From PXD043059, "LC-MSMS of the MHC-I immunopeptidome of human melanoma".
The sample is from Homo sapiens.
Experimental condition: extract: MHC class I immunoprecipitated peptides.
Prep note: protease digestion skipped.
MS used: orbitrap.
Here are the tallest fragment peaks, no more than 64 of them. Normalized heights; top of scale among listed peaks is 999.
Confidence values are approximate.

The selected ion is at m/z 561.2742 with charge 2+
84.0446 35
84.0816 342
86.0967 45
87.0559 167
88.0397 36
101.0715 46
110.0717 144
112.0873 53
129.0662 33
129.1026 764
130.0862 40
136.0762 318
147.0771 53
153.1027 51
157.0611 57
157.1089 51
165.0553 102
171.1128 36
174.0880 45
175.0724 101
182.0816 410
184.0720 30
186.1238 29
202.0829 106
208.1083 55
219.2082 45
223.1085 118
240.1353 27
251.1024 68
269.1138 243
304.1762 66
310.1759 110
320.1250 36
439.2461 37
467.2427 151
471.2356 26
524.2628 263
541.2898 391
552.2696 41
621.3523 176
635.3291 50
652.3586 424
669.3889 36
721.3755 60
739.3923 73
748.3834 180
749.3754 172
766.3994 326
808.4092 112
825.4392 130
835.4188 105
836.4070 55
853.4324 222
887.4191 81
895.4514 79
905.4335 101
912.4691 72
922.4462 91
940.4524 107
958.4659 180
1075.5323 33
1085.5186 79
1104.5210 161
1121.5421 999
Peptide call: RFYGKNSSY, 0.99
PTMs: none
Molecular formula: C51H72N14O15
Matched intensity: 55%
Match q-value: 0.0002
Neutral mass: 1120.534 Da
Explained peaks: 1121.5421 is precursor, 652.3586 is b5, 182.0816 is y1, 84.0816 is imm K-17, 766.3994 is b6, 136.0762 is imm Y, 524.2628 is b4, 269.1138 is y2, 853.4324 is b7, 748.3834 is b6-18, 749.3754 is b6-17, 87.0559 is imm N, 467.2427 is b3, 825.4392 is a7, 835.4188 is b7-18, 922.4462 is b8-18, 251.1024 is y2-18, 304.1762 is b2, 836.4070 is b7-17, 112.0873 is imm R-17, 635.3291 is b5-17, 552.2696 is precursor-18^2+, 439.2461 is a3